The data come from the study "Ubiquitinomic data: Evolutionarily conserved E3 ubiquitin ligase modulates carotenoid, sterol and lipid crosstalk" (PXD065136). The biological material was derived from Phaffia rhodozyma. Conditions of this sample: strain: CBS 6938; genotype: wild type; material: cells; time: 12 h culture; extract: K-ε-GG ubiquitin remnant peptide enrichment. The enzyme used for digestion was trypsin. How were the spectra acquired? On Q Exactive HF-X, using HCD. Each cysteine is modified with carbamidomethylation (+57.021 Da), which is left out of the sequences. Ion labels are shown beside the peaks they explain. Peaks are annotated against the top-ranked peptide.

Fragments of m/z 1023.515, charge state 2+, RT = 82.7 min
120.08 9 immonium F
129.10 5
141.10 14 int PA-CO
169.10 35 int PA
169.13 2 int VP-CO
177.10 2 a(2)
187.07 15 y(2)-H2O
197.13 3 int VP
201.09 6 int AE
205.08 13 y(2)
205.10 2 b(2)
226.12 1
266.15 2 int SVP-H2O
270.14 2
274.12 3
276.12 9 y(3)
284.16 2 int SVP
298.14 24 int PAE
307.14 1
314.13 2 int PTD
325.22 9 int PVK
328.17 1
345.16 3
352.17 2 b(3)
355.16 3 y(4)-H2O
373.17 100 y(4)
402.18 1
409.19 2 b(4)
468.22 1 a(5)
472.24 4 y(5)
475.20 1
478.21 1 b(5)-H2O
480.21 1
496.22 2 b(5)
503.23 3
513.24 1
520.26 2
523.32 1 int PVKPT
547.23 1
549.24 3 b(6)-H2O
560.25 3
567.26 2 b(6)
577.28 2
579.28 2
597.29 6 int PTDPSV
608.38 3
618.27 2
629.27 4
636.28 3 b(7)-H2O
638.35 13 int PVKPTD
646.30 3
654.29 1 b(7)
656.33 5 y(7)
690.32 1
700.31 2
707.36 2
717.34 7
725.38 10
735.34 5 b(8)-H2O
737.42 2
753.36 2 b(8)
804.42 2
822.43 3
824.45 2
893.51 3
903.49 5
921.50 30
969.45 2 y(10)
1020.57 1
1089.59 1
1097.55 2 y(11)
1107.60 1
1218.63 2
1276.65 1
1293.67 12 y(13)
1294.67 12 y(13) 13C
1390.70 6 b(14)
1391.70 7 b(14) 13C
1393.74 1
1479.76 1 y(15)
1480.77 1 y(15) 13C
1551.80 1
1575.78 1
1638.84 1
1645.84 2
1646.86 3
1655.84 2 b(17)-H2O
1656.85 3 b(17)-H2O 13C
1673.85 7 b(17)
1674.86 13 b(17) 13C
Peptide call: GFFGSASVPVKPTDPSVPAEG (99%)
PTMs: none
Elemental formula: C93H140N22O30
Matched intensity: 74%
Source protein: Cytochrome c oxidase, subunit Vb/COX4 (A0A0F7SPJ0)
Protein positions: 33-53
Taxon: Phaffia rhodozyma
Order taken from the database: G1-F2, P9-V10, P12-D14, P15-S16, E20-G21